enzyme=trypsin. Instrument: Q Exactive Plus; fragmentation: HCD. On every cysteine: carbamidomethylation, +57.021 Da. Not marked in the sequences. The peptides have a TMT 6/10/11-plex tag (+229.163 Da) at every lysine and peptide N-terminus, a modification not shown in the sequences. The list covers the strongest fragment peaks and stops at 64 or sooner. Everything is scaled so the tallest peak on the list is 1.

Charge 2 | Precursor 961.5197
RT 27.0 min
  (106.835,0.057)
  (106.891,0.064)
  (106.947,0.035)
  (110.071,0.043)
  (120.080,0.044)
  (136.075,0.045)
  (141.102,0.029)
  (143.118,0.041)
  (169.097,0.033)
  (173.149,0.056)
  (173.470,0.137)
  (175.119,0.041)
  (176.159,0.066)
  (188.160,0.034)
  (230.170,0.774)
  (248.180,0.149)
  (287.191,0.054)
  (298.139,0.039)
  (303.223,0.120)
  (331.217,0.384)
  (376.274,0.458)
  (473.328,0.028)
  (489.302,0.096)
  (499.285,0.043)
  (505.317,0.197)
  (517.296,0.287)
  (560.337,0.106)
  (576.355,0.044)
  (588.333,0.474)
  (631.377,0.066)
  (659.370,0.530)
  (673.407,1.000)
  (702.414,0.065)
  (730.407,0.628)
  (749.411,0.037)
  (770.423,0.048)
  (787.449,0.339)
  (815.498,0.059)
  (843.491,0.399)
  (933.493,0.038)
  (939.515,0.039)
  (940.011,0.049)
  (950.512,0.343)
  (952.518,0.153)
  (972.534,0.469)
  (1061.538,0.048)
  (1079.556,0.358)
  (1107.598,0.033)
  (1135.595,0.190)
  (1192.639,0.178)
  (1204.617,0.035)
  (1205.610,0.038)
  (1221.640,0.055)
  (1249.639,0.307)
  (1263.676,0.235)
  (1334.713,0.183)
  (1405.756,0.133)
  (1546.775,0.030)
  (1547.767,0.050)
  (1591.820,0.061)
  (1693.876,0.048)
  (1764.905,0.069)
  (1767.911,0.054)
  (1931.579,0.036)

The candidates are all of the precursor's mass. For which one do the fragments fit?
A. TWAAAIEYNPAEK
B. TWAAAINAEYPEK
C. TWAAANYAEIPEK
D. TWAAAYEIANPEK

(A)

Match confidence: 0.99
Matched peaks: 136.075 imm(Y); 141.102 int. PA-CO; 169.097 int. PA; 230.170 whole tag; 298.139 int. PAE; 303.223 a1; 331.217 b1; 376.274 y1; 489.302 a2; 499.285 b2-H2O; 505.317 y2; 517.296 b2; 560.337 a3; 576.355 y3; 588.333 b3; 631.377 a4; 659.370 b4; 673.407 y4; 702.414 a5; 730.407 b5; 770.423 y5-NH3; 787.449 y5; 815.498 a6; 843.491 b6; 933.493 y6-NH3; 950.512 y6; 952.518 parent-H2O^2; 972.534 b7; 1061.538 y7-H2O; 1079.556 y7; 1107.598 a8; 1135.595 b8; 1192.639 y8; 1221.640 a9; 1249.639 b9; 1263.676 y9; 1334.713 y10; 1405.756 y11; 1546.775 b12; 1547.767 b12 isotope; 1591.820 y12